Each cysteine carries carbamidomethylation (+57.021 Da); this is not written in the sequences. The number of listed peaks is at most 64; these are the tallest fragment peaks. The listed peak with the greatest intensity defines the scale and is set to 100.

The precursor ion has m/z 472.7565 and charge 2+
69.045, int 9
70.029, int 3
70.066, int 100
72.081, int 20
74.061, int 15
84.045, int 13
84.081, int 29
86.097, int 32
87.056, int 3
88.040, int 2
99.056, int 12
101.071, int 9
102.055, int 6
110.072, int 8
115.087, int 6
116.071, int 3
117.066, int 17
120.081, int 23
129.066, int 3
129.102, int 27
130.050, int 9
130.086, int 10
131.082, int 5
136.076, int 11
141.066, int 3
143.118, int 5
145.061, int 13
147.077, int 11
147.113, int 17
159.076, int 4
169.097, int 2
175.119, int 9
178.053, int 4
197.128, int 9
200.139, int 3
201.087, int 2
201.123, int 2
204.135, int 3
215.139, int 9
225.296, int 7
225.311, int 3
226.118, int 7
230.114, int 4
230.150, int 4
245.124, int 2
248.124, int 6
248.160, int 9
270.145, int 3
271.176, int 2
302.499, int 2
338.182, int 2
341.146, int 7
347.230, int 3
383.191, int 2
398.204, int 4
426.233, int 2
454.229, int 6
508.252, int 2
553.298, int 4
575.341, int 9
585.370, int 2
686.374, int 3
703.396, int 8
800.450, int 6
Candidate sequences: {"GSPQDLVTK": "99%"}
Monoisotopic mass: 943.4975 Da | Matched intensity: 64% | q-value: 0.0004 | From protein: Collagen alpha-1(XII) chain (COL12A1, Q99715) | Position in protein: 906-914 | Observed mass: 943.498 Da | Order taken from the database: G1-S2, D5-L6
Peaks accounted for:
ion	m/z
immonium P	70.066
immonium V	72.081
immonium T	74.061
immonium Q-NH3	84.045
immonium K-NH3	84.081
immonium L/I	86.097
immonium D	88.040
immonium Q	101.071
a2	117.066
y1-H2O	129.102
y1-NH3	130.086
b2	145.061
y1	147.113
int(VT)	201.123
int(PQ)	226.118
y2-H2O	230.150
y2	248.160
int(PQD)	341.146
y3	347.230
int(PQDL)	454.229
int(PQDLV)	553.298
y5	575.341
y6-NH3	686.374
y6	703.396
y7	800.450

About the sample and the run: Species: Homo sapiens. Tendon biopsies from patients with acute Achilles tendon rupture taken during surgical repair were profiled by label-free proteomics to find proteins prognostic of good versus poor 1-year patient-reported and functional outcome. The candidate eEF2 was then studied by gene silencing in fibroblasts. Digested with trypsin. Precursors were fragmented using HCD.